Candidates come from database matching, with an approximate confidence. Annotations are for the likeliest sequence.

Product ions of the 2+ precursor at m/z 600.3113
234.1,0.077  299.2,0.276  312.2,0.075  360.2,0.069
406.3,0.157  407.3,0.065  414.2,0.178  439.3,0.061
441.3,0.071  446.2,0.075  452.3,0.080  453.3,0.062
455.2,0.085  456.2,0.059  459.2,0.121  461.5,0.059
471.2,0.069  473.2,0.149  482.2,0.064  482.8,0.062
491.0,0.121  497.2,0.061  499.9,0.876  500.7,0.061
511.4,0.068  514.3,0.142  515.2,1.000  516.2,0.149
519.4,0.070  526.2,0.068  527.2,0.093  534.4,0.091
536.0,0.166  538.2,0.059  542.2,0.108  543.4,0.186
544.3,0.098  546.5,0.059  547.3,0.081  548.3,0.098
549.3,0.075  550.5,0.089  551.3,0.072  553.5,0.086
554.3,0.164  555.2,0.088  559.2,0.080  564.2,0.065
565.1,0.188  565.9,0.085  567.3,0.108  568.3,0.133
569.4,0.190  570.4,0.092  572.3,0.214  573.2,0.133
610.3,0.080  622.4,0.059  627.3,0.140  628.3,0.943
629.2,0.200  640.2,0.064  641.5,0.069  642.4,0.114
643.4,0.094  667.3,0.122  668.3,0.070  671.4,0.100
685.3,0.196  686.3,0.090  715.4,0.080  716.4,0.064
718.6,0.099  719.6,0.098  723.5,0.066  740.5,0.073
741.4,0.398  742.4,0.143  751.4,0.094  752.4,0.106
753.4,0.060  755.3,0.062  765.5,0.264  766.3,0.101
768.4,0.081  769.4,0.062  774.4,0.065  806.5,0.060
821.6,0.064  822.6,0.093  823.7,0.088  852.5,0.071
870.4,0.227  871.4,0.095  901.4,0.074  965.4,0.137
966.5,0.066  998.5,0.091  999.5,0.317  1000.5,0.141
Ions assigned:
mz,ion
299.2,y2
312.2,b3-H2O
414.2,y3
441.3,b4-H2O
459.2,b4
497.2,y4-H2O
515.2,y4
516.2,y4 isotope
554.3,b5-H2O
572.3,b5
610.3,y5-H2O
628.3,y5
629.2,y5 isotope
667.3,b6-H2O
668.3,b6-H2O isotope
685.3,b6
686.3,b6 isotope
741.4,y6
742.4,y6 isotope
768.4,b7-H2O
852.5,y7-H2O
870.4,y7
871.4,y7 isotope
901.4,b8
999.5,y8
1000.5,y8 isotope
Top hit: VTEELLTDNR[Label:13C(6)15N(4)] (prob. 99%)
Molecular formula: C43[13C]6H84N10[15N]4O20
Calculated mass: 1198.6069 Da
Precursor error: +1.0 ppm
Bonds covered: 7 of 9
Protein match: Signal recognition particle subunit SRP68 (SRP68, Q9UHB9)
Location: 113-122
Species: Homo sapiens
Measured neutral mass: 1198.608 Da

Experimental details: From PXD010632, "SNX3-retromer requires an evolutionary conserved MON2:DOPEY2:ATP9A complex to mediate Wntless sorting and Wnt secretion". Sample origin: Homo sapiens. Conditions of this sample: strain: RPE-1; material: cell lysate; extract: GFP nanotrap immunoprecipitation; silac channels: GFP (light), GFP-SNX3 (medium), GFP-SNX12 (heavy). Proteolytic enzyme: trypsin. MS/MS on LTQ Orbitrap Velos, fragmentation by CID. Fragment tolerance: 0.5 m/z.